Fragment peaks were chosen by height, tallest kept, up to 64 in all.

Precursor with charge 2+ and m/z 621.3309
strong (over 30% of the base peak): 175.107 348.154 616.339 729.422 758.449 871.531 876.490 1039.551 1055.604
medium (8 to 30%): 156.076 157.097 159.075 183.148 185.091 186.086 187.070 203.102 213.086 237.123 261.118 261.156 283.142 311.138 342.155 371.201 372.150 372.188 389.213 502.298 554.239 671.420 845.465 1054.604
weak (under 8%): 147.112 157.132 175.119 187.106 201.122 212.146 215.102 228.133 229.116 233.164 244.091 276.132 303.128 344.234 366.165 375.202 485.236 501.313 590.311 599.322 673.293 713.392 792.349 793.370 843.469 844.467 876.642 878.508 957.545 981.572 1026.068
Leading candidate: TTYFLNLQGGK - near certain, 99%
Modifications: none; Theoretical neutral mass: 1240.6452 Da; Precursor error: +1.7 ppm; Backbone bonds with an ion: 8 of 10; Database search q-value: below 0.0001; Protein: Lipopolysaccharide-responsive and beige-like anchor protein (LRBA, P50851); Residues: 2322-2332; Protein's organism: Homo sapiens; Observed mass: 1240.647 Da; Order not fixed by the main ion series: none
Annotated peaks:
147.112 → y1
175.107 → a2
185.091 → b2-H2O
186.086 → QG internal
187.106 → y2-NH3
203.102 → b2
228.133 → LN internal
261.156 → y3
283.142 → YF-CO internal
311.138 → YF internal
348.154 → b3-H2O
366.165 → b3
371.201 → y4-H2O
372.188 → y4-NH3
375.202 → FLN internal
389.213 → y4
502.298 → y5
616.339 → y6
729.422 → y7
876.490 → y8
1039.551 → y9

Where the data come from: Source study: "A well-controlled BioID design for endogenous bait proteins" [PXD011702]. Species sampled: Homo sapiens. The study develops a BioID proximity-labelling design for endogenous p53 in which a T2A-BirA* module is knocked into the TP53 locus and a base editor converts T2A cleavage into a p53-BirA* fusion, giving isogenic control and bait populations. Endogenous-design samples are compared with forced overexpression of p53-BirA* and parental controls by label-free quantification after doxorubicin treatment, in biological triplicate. Sample details: strain: HCT116; material: cells; treatment: doxorubicin and biotin; dose: doxorubicin 1 µM; biotin 50 µM; time: 24 h; medium: McCoy's 5A with dialyzed FBS; extract: streptavidin enrichment of biotinylated proteins. Proteolysis was carried out with trypsin. These spectra were measured on Q Exactive. Fragment peaks have been charge-reduced to 1+ wherever their charge could be determined.